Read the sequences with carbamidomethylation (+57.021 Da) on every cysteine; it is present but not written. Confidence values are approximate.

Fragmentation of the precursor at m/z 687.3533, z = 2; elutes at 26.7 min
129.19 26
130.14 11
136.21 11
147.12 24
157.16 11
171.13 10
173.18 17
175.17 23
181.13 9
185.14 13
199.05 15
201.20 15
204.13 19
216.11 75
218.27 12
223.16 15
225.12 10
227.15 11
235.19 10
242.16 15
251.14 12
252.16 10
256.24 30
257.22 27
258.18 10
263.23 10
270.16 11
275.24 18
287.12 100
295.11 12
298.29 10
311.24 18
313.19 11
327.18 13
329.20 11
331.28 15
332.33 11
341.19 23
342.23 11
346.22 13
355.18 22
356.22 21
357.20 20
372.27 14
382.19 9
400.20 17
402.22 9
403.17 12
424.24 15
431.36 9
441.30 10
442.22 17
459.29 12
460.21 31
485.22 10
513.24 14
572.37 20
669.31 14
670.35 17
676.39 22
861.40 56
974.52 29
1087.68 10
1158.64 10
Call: SQALLGQTDGGAAGK
Estimated probability: 99%
Modified residues: none
Theoretical neutral mass: 1372.6947 Da
Precursor error: -1.9 ppm
Intensity explained: 49%
Bonds covered: 11 of 14
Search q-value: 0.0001
Protein: Unconventional myosin-XVB (MYO15B, Q96JP2)
Organism: Homo sapiens
Labelled peaks: {"147.12": "y1", "199.05": "b2-NH3", "204.13": "y2", "216.11": "b2", "270.16": "b3-NH3", "275.24": "y3", "287.12": "b3", "329.20": "y4-NH3", "346.22": "y4", "372.27": "a4", "382.19": "b4-H2O", "400.20": "b4", "403.17": "y5", "431.36": "y10++", "442.22": "y6-H2O", "460.21": "y6", "485.22": "a5", "513.24": "b5", "670.35": "a7", "676.39": "y8", "861.40": "y10", "974.52": "y11", "1087.68": "y12", "1158.64": "y13"}

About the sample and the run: Source species: Homo sapiens. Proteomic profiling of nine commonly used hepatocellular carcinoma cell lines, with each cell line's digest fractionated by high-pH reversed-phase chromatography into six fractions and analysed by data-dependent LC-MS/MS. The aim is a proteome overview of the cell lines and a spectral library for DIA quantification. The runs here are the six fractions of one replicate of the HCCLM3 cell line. Peptides were generated by digestion with trypsin. The instrument was Q Exactive HF, and the fragmentation method was HCD. Fragment m/z values are accurate only to about 0.5.